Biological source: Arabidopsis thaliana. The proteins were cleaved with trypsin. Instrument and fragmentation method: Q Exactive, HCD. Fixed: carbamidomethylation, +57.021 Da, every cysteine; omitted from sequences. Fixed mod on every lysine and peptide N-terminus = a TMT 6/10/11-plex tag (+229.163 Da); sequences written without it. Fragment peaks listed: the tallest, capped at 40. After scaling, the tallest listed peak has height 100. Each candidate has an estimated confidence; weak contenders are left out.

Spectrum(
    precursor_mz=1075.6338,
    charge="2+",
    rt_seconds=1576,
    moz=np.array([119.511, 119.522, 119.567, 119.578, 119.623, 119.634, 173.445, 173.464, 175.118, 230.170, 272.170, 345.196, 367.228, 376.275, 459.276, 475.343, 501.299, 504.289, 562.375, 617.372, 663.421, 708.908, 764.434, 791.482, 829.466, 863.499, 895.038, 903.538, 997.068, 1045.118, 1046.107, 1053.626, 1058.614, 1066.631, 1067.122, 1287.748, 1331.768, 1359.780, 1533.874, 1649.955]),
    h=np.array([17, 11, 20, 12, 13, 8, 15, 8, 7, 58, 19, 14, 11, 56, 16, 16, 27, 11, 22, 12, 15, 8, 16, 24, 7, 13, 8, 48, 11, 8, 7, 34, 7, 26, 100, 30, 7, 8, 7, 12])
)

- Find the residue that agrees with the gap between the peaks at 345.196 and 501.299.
  Delta = 156.103; match: arginine (R) (residue mass 156.101).

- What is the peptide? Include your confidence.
  DRPFVTSTIIGATSVK
Conf.: confident, 99%

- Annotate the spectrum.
  whole tag = 230.170, b1 = 345.196, y1 = 376.275, y2 = 475.343, b2 = 501.299, y3 = 562.375, y4 = 663.421, b11++ = 708.908, y6 = 791.482, b14-H2O++ = 829.466, y15++ = 903.538, precursor-H2O++ = 1066.631, precursor-NH3++ = 1067.122, b10 = 1359.780, y14 = 1649.955